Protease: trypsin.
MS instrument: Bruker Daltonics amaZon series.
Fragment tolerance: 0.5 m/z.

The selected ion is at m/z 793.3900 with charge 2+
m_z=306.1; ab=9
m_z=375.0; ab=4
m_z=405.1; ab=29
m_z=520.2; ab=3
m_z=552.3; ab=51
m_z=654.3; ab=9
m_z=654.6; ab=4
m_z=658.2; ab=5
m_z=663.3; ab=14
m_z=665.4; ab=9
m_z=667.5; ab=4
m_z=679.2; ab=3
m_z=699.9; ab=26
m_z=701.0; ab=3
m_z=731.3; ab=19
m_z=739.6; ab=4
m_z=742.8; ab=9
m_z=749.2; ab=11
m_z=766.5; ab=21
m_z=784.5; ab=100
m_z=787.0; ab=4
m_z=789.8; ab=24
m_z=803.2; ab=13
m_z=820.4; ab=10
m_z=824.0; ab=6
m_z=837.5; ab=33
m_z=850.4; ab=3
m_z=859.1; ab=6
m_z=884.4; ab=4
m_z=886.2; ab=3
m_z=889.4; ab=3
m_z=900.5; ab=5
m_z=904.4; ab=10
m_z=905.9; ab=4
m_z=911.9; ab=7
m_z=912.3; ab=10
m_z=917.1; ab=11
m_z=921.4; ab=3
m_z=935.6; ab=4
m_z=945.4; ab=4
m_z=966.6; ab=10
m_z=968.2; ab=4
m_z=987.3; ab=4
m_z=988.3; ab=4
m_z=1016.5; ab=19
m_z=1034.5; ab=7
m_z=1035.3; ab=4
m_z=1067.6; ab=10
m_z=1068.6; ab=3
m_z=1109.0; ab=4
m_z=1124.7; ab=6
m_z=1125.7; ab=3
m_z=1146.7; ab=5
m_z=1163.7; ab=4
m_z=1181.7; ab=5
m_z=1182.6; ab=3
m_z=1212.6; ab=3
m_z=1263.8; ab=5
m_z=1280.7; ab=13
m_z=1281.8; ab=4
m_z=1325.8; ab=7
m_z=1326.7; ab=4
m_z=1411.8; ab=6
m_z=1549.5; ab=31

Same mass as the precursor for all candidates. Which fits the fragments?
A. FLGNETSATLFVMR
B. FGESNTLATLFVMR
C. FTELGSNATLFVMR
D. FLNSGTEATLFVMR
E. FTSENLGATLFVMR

D, which is FLNSGTEATLFVMR. Totals of matched b and y ions: 15 for A, 13 for B, 14 for C, 19 for D and 13 for E.

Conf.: 99%
Peak assignments: 306.1 is y2 | 405.1 is y3 | 552.3 is y4 | 654.3 is y12-H2O²⁺ | 663.3 is y12²⁺ | 665.4 is y5 | 731.3 is b7-H2O | 749.2 is b7 | 766.5 is y6 | 784.5 is parent-H2O²⁺ | 803.2 is b8-NH3 | 820.4 is b8 | 837.5 is y7 | 904.4 is b9-NH3 | 921.4 is b9 | 966.6 is y8 | 1016.5 is b10-H2O | 1034.5 is b10 | 1035.3 is b10 13C | 1067.6 is y9 | 1068.6 is y9 13C | 1124.7 is y10 | 1125.7 is y10 13C | 1163.7 is b11-H2O | 1181.7 is b11 | 1182.6 is b11 13C | 1263.8 is b12-NH3 | 1280.7 is b12 | 1281.8 is b12 13C | 1325.8 is y12 | 1326.7 is y12 13C | 1411.8 is b13